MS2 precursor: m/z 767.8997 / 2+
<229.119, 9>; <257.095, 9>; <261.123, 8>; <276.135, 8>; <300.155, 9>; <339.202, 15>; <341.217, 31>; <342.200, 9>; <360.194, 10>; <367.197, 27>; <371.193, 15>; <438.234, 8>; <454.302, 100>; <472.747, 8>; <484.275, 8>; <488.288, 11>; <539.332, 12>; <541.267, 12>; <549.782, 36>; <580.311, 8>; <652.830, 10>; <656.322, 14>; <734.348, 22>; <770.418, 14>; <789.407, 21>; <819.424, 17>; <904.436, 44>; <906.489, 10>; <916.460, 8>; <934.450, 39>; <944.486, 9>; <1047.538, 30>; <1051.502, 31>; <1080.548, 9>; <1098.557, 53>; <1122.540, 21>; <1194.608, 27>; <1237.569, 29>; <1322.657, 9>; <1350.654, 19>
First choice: AILDAFDAQDSLQK
ID confidence: probable, 90%
Could also be: -
Modifications: none
Chemical formula: C67H107N17O24
Theoretical neutral mass: 1533.7675 Da
Precursor mass error: +11.3 ppm
Intensity explained: 24%
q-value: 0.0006
Precursor neutral mass: 1533.785 Da
What each peak is:
300.155  internal LDA
342.200  internal ILD
484.275  b5+
789.407  y7+
904.436  y8+
1051.502  y9+
1122.540  y10+
1237.569  y11+
1350.654  y12+

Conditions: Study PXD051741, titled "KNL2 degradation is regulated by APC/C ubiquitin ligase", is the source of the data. Origin (species): Arabidopsis thaliana. Recorded for this sample: extract: IgG bead affinity purification, in-gel tryptic digest. Digest: trypsin. Tandem mass spectra were obtained on maXis.